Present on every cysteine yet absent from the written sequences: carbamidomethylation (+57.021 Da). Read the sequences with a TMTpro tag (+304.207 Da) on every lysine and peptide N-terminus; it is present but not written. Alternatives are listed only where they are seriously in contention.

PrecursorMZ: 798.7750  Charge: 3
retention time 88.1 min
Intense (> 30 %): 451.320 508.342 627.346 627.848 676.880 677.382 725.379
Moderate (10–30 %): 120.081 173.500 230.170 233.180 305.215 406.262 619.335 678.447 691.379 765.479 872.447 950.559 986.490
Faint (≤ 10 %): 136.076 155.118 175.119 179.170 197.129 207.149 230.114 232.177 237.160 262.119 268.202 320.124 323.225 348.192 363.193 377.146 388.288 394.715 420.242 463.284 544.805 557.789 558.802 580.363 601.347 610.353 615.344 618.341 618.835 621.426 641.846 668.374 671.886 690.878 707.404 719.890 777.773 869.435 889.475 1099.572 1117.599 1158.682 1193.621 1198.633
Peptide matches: {"TGFDFNIM[Oxidation]VVGQSGLGK": "fairly confident"}
PTMs: oxidation on M8
Elemental formula: C95[13C]14H174N22[15N]4O31S
Theoretical neutral mass: 2393.2910 Da
Precursor mass error: +5.1 ppm
Explained intensity: 35%
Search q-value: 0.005
Observed mass: 2393.303 Da
Order taken from the database: M8-V10, G11-Q12
Labelled peaks: 451.320: y1; 508.342: y2; 725.379: b4; 950.559: y7; 120.081: immonium F; 986.490: b6; 305.215: tag ion; 765.479: y5; 872.447: b5; 678.447: y4; 406.262: b1; 610.353: b3; 1099.572: b7; 621.426: y3; 463.284: b2; 320.124: int GFD; 377.146: int DFN

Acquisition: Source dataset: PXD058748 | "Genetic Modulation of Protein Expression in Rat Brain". The sample was sourced from Rattus norvegicus. Conditions of this sample: material: whole brain. Cleavage enzyme: trypsin. Acquired on Orbitrap Fusion with HCD.